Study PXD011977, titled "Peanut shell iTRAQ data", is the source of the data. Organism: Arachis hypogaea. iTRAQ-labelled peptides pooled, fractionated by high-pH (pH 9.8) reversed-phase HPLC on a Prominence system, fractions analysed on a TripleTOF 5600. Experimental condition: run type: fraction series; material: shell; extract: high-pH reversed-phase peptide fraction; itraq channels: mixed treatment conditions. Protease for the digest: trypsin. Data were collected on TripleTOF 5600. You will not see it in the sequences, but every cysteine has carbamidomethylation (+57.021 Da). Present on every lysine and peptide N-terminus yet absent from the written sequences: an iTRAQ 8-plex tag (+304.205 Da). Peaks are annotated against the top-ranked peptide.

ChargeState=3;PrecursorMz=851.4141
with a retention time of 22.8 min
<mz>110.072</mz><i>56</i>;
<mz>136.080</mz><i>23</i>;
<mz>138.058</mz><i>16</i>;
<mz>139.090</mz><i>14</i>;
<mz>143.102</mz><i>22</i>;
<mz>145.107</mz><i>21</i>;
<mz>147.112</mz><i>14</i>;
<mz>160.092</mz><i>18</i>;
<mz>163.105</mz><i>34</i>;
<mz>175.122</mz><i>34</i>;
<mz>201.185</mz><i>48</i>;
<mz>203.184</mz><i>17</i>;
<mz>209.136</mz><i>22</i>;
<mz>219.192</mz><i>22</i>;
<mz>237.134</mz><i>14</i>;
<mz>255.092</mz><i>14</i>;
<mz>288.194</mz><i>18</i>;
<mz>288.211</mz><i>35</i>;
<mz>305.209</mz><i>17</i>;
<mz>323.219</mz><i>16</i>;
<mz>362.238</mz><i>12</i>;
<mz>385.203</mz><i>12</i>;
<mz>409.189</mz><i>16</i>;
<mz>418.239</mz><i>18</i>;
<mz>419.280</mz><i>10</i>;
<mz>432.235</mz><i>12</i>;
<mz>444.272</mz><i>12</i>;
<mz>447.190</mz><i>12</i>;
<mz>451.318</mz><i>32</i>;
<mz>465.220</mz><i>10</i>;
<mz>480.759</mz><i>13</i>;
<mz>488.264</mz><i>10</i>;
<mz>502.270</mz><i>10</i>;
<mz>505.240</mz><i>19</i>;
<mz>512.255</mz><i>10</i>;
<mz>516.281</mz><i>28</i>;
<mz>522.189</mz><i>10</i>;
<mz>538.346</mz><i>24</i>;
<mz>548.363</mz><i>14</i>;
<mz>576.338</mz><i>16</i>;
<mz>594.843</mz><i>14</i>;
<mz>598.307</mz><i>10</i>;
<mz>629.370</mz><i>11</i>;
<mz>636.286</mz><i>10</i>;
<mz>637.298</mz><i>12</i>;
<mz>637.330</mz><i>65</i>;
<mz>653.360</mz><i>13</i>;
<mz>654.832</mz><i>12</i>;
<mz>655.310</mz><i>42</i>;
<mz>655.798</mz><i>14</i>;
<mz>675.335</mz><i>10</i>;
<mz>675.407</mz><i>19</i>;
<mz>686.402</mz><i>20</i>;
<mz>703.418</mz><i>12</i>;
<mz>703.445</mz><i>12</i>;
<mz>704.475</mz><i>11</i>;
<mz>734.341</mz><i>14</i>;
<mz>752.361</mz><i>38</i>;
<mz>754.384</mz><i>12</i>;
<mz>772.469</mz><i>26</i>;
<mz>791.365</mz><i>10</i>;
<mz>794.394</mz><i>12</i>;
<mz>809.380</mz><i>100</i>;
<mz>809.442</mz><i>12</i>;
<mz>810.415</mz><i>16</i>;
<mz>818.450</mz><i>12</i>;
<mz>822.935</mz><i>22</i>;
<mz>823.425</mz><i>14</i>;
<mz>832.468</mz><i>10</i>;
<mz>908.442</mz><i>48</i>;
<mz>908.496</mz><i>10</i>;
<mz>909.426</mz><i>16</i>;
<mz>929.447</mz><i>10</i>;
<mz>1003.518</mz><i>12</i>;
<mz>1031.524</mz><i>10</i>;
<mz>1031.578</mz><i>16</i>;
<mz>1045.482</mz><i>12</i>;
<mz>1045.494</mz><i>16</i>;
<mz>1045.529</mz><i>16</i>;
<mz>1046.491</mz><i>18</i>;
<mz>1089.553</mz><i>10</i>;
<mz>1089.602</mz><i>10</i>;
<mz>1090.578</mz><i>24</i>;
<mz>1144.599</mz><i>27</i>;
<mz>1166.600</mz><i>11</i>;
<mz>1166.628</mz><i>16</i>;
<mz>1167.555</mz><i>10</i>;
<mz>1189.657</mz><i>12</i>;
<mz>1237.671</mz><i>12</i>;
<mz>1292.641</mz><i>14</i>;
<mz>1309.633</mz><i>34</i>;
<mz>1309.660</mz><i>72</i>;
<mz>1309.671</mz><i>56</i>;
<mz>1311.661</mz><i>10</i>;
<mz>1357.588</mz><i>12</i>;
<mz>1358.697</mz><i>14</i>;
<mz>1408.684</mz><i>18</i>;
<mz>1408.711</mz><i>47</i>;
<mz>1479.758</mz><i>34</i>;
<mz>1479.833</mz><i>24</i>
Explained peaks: {"y(1)": 175.122, "y(2)": 288.211, "y(5)": 637.330, "y(6)": 752.361, "y(7)": 809.380, "y(8)": 908.442, "y(9)": 1045.494, "y(10)": 1144.599, "y(12)": 1358.697, "y(18)(2+)": 1046.491, "b(3)": 703.445, "b(4)(2+)": 432.235, "b(5)(2+)": 480.759, "b(6)": 1031.578, "b(6)(2+)": 516.281, "b(8)": 1309.660, "b(8)(2+)": 655.310, "b(9)": 1408.711, "b(10)(2+)": 754.384, "b(11)(2+)": 822.935, "y(6)-H2O": 734.341, "y(7)-H2O": 791.365, "b(3)-NH3": 686.402, "b(8)-NH3": 1292.641, "int(HVGN[+0.9840])": 409.189, "int(PAYD)": 447.190, "imm H": 110.072, "tag ion": 305.209, "b(11)(2+) isotope": 823.425}
Assignment: RIECPAYDVVHVGN[+0.9840]GYEIR
Assignment confidence: 0.98
Not ruled out: none close
Mods: deamidation on N14
Chemical formula: C105[13C]7H174N31[15N]O34S
Calculated mass: 2551.2796 Da
Bond coverage: 15 of 18
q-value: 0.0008
Observed mass: 2551.220 Da